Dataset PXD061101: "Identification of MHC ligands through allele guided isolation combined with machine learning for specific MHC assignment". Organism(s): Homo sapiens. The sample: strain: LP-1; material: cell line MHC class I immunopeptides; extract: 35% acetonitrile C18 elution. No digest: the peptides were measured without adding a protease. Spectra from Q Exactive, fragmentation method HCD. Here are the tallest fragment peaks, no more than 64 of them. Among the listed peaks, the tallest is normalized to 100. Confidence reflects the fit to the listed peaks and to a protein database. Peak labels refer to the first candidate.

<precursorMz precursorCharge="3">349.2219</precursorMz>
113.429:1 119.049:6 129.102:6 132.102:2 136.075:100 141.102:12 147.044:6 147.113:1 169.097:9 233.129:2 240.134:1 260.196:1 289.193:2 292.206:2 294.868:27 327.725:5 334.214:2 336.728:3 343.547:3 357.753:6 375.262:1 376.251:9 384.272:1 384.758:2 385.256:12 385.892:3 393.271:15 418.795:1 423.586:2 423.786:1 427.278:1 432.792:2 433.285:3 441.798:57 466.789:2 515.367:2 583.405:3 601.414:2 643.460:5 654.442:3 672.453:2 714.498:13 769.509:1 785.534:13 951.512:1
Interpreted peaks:
mz,ion
132.102,y1 +L
260.196,y2 +K
515.367,y4 +RV
643.460,y5 +K
714.498,y6 +A
357.753,y6++
785.534,y7 +A
393.271,y7++
441.798,y8++ +P
294.868,y8+++
384.758,y7-NH3++
433.285,y8-NH3++
233.129,a2
343.547,precursor-NH3+++
141.102,PA-CO internal
169.097,PA internal
240.134,PAA internal
384.272,KRV internal
427.278,AAKR internal
136.075,imm. Y
Interpretation: YPAAKRVKL 0.99
Mass error: -0.5 ppm; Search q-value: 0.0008; Taxon: Homo sapiens; Precursor neutral mass: 1044.644 Da; Order taken from the database: R6-V7